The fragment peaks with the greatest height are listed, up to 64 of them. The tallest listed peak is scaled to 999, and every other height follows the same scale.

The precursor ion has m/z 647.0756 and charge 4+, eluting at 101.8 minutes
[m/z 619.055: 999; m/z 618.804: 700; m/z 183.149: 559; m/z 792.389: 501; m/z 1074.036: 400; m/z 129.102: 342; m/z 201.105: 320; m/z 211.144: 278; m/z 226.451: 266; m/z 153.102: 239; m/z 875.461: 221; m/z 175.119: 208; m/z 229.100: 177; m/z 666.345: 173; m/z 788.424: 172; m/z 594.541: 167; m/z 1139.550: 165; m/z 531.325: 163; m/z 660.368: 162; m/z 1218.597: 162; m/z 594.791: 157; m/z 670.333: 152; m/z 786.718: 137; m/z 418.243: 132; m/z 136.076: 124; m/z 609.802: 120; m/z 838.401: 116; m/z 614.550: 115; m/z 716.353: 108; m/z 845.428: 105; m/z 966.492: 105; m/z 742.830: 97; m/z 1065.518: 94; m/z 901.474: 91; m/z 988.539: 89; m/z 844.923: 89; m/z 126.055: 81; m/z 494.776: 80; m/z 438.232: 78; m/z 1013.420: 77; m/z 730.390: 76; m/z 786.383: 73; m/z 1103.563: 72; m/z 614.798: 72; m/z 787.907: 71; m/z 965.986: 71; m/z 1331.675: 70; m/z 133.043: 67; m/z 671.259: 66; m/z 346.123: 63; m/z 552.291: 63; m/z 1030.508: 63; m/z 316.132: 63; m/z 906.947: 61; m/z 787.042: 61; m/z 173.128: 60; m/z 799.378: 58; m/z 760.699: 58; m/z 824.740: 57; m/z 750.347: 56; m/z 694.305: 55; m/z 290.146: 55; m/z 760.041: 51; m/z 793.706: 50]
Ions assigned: 175.12 = y1+ +R; 290.15 = y2+ +D; 418.24 = y3+ +K; 531.33 = y4+ +I; 660.37 = y5+ +E; 788.42 = y6+ +Q; 875.46 = y7+ +S; 438.23 = y7++; 988.54 = y8+ +L; 494.78 = y8++; 1103.56 = y9+ +D; 552.29 = y9++; 1218.60 = y10+ +D; 609.80 = y10++; 1331.68 = y11+ +I; 666.35 = y11++; 730.39 = y12++ +K; 787.91 = y13++ +D; 844.92 = y14++ +N; 901.47 = y15++ +L; 965.99 = y16++ +E; 1030.51 = y17++ +E; 1074.04 = y18++ +S; 716.35 = y18+++; 1139.55 = y19++ +M; 760.04 = y19+++; 792.39 = y20+++ +P; 594.54 = y20++++; 824.74 = y21+++ +P; 211.14 = b2+ +LP; 799.38 = b14++; 1065.52 = y18-NH3++; 618.80 = b11-H2O++; 183.15 = a2+; 201.11 = internal-PM-CO; 229.10 = internal-PM; 316.13 = internal-PMS; 346.12 = internal-SEE; 594.79 = y20++++ isotope; 845.43 = y14++ isotope; 966.49 = y16++ isotope
Possible peptides:
1) LPPMSEELNDKIDDLSQEIKDR (very strong, 99%)
Elemental formula: C109H181N29O41S | Calculated monoisotopic mass: 2584.2690 Da | Intensity explained: 66% | Source protein: Laminin subunit alpha-2 (LAMA2, P24043) | Protein's organism: Homo sapiens | Residues whose order the peaks leave open: none

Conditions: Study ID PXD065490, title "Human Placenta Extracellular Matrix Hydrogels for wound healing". The biological source of the sample is Homo sapiens. Sample conditions: material: decellularized placental extracellular matrix. Enzymatic digestion was performed using trypsin. Data were collected on Orbitrap Exploris 480.